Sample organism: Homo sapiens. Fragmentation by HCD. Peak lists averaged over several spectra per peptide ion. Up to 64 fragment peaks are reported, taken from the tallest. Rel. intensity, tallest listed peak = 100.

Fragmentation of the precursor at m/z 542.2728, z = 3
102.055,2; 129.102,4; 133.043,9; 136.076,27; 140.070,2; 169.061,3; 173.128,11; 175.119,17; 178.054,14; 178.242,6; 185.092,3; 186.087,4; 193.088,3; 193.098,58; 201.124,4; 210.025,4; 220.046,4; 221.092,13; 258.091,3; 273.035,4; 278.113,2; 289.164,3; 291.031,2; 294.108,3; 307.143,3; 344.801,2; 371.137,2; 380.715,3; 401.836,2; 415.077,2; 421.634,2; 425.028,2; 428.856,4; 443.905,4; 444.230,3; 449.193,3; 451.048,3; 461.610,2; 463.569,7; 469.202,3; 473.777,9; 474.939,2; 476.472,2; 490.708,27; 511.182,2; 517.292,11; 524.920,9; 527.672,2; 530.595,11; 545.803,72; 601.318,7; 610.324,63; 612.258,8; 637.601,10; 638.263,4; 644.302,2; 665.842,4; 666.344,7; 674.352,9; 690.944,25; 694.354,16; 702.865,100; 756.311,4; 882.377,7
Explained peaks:
mz,ion
175.119,y1
473.777,y9 2+
517.292,y10 2+
545.803,y11 2+
610.324,y12 2+
674.352,y13 2+
702.865,y14 2+
221.092,b2
278.113,b3
601.318,y12-H2O 2+
665.842,y13-NH3 2+
694.354,y14-NH3 2+
193.098,a2
186.087,internal-GQ
102.055,imm(E)
136.076,imm(Y)
ID: GYGQEGSSGAVSTRIR 0.90
Modified residues: none; Molecular formula: C66H109N23O25; Monoisotopic mass: 1623.7965 Da; Share of listed intensity explained: 62%; Bonds covered: 7 of 15; Order taken from the database: G1-Y2, S8-I15